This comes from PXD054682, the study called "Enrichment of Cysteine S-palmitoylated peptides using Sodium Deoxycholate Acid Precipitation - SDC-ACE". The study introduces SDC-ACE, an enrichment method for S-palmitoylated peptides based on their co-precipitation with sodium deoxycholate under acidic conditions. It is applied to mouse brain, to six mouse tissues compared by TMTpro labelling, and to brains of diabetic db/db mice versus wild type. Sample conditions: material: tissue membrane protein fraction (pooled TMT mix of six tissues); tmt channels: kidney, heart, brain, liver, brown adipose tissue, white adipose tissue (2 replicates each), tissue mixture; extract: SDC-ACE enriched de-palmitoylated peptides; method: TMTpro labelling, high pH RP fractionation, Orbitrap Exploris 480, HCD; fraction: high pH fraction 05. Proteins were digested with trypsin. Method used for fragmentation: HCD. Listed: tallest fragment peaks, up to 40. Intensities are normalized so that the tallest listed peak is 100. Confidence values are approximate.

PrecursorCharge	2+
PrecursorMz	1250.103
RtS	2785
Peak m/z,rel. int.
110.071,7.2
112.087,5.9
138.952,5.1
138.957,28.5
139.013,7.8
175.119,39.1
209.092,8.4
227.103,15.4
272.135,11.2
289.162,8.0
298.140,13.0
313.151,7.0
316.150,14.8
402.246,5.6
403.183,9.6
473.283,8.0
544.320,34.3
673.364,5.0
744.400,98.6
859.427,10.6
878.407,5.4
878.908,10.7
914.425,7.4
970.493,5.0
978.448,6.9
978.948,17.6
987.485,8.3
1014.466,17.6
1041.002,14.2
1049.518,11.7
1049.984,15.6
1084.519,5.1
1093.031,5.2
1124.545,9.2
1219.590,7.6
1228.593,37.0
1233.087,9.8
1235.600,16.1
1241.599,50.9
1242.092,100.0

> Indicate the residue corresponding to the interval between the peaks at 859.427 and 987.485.
Between the peaks lies a gap of 128.058, matching glutamine (Q), for which the residue mass is 128.059.

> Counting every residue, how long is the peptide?
22 amino acid residues.

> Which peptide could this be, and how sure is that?
(+42.01)-TTASPSQVRQNYHQDAEAAINR
Match probability: 0.99

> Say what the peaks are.
110.07: H immonium; 112.09: R-NH3 immonium; 175.12: y1; 227.10: b2-H2O; 272.14: y2-NH3; 289.16: y2; 298.14: b3-H2O; 313.15: PSQ internal; 316.15: b3; 402.25: y3; 403.18: b4; 473.28: y4; 544.32: y5; 673.36: y6; 744.40: y7; 859.43: y8; 878.41: b15^2; 878.91: b15^2 M+1; 970.49: b9; 978.45: b17^2; 987.49: y9; 1124.55: y10; 1241.60: p-NH3^2; 1242.09: p-NH3^2 M+1